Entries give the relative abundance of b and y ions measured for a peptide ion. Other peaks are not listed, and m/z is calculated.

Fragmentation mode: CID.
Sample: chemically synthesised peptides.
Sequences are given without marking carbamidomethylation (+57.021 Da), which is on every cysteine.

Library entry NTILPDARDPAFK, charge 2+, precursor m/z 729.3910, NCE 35
216.098 (1%) b_2
294.181 (7%) y_2
329.182 (9%) b_3
365.218 (2%) y_3
402.722 (2%) y_7++
442.266 (5%) b_4
462.271 (63%) y_4
508.762 (6%) y_9++
565.304 (7%) y_10++
577.298 (2%) y_5
621.846 (6%) y_11++
654.346 (3%) b_6
656.338 (3%) b_12++
672.370 (6%) y_12++
804.436 (16%) y_7
881.484 (2%) b_8
919.463 (2%) y_8
996.511 (100%) b_9
1016.516 (47%) y_9
1129.600 (12%) y_10
1164.601 (4%) b_11
1311.669 (4%) b_12

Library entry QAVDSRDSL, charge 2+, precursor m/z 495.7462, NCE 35
200.103 (12%) b_2
219.134 (8%) y_2
299.171 (14%) b_3
334.161 (6%) y_3
346.664 (3%) y_6++
396.198 (45%) y_7++
414.198 (6%) b_4
430.199 (12%) b_8++
490.262 (12%) y_4
577.294 (61%) y_5
657.331 (3%) b_6
692.321 (100%) y_6
772.358 (2%) b_7
791.389 (34%) y_7
862.427 (2%) y_8

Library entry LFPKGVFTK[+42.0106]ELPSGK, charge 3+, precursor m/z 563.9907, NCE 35
261.160 (20%) b_2
388.219 (13%) y_4
400.729 (4%) y_7++
451.253 (10%) y_8++
501.303 (5%) y_5
524.787 (3%) y_9++
530.813 (8%) b_9++
595.334 (8%) b_10++
630.346 (11%) y_6
642.397 (2%) b_6
651.876 (9%) b_11++
715.406 (100%) y_13++
743.919 (1%) b_13++
772.430 (1%) b_14++
789.466 (6%) b_7
800.451 (2%) y_7

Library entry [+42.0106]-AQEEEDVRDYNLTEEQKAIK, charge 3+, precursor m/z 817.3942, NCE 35
242.114 (4%) b_2
260.197 (3%) y_2
331.234 (7%) y_3
358.719 (1%) y_6++
371.156 (15%) b_3
423.240 (3%) y_7++
459.329 (5%) y_4
473.764 (11%) y_8++
500.199 (13%) b_4
530.306 (11%) y_9++
557.736 (2%) b_9++
587.388 (16%) y_5
629.241 (11%) b_5
639.268 (7%) b_10++
668.859 (26%) y_11++
696.289 (6%) b_11++
716.430 (23%) y_6
726.372 (10%) y_12++
744.268 (12%) b_6
752.831 (40%) b_12++
803.355 (9%) b_13++
804.423 (21%) y_13++
843.337 (6%) b_7
845.473 (49%) y_7
853.957 (70%) y_14++
911.471 (41%) y_15++
932.398 (3%) b_15++
946.520 (72%) y_8
975.992 (70%) y_16++
996.427 (3%) b_16++
999.438 (16%) b_8
1040.513 (78%) y_17++
1059.604 (17%) y_9
1060.474 (8%) b_17++
1095.993 (100%) b_18++
1105.035 (89%) y_18++
1114.465 (36%) b_9
1152.535 (58%) b_19++
1169.064 (2%) y_19++
1173.647 (11%) y_10
1277.528 (16%) b_10
1336.711 (3%) y_11
1391.571 (22%) b_11
1504.655 (15%) b_12
1605.703 (4%) b_13
1734.745 (3%) b_14
1863.788 (2%) b_15